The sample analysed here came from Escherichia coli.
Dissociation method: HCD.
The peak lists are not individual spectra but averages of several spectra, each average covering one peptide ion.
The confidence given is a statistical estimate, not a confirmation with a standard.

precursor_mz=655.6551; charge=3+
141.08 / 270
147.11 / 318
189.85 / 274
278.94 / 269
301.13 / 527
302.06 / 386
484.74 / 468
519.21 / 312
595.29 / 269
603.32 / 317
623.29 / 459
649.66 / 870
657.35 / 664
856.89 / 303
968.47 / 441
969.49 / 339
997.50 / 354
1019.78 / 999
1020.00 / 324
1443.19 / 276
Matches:
1. RAGAPFGPGAN[Deamidated]PMHGRDQK | 0.60
2. another sequence or form | 0.40
Peak identities:
- 147.11: y1
- 603.32: y5
- 968.47: y8
- 484.74: y8^2
- 657.35: b7
- 649.66: prec-H2O^3